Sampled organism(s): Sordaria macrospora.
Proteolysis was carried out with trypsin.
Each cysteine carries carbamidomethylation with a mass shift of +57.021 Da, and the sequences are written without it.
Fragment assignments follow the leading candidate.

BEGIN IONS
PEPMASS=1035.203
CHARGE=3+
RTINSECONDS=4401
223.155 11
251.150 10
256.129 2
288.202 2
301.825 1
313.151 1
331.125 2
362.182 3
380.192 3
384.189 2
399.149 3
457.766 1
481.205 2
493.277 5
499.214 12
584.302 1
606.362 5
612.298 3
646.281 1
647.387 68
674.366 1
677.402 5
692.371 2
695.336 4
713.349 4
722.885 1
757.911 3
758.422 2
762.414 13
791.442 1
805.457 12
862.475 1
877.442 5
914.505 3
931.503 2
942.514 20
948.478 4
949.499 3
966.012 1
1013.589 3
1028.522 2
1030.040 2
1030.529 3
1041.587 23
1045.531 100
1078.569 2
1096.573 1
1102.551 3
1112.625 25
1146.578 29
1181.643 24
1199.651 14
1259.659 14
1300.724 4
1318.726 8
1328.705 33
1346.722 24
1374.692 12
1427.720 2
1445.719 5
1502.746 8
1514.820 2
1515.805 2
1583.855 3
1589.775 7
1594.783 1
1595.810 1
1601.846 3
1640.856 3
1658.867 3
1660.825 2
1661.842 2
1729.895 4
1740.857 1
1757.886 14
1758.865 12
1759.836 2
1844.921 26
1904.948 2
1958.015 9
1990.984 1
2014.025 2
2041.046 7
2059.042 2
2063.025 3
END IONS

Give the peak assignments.
1045.531: y(9), 647.387: y(5), 1328.705: b(12)-H2O, 1146.578: y(10), 1844.921: b(18), 1112.625: b(10), 1181.643: b(11)-H2O, 1346.722: b(12), 1041.587: b(9), 942.514: b(8), 1199.651: b(11), 1259.659: y(11), 1757.886: y(17), 762.414: y(6), 805.457: b(7), 1374.692: y(12), 499.214: internal PASGAD, 223.155: a(2), 251.150: b(2), 1958.015: b(19), 1502.746: y(14), 1318.726: a(12), 1589.775: y(15), 2041.046: b(20)-H2O, 606.362: b(5), 877.442: y(7), 677.402: b(6), 493.277: b(4), 1445.719: y(13), 1729.895: b(17), 948.478: y(8), 362.182: b(3)-H2O, 1640.856: b(16)-H2O, 2063.025: y(20), 1658.867: b(16), 1583.855: b(15)-H2O, 1013.589: a(9), 399.149: internal PADD, 757.911: b(14)++, 380.192: b(3), 1601.846: b(15), 1427.720: y(13)-H2O, 1078.569: b(21)++, 1030.040: b(20)++, 1661.842: y(16) 13C, 384.189: internal PASGA, 1904.948: y(18), 256.129: internal PAS, 331.125: internal SGAD, 1660.825: y(16), 2059.042: b(20), 288.202: y(2), 1514.820: b(14), 1740.857: y(17)-NH3, 313.151: internal PASG

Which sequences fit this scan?
HIELLAQHVASFPASGADLTPADDPYVLR [99%]